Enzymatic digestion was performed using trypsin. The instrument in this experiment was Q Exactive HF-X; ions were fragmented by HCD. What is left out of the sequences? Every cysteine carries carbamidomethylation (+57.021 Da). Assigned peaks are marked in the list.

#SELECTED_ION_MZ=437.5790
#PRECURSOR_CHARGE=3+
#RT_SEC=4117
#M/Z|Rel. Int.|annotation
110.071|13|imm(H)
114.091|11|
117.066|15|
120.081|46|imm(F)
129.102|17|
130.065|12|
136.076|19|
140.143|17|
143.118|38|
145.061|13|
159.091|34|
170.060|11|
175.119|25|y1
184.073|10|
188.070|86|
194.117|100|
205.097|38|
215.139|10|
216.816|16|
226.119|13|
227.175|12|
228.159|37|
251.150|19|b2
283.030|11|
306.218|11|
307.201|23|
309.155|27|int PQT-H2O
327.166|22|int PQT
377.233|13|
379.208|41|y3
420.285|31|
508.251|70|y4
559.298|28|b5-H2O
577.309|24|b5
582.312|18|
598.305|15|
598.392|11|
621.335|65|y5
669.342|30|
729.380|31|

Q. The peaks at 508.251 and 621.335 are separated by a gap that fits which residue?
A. Measured gap 113.084 versus residue mass 113.084: a match to leucine or isoleucine (L/I).

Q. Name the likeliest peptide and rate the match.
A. IHPQTIIEGFR
Reliability: almost certain, 99%

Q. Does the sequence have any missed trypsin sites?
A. No missed cleavages.

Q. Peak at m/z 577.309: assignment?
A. m/z 577.309 represents b5, namely the first 5 residues (IHPQT), charge 1+.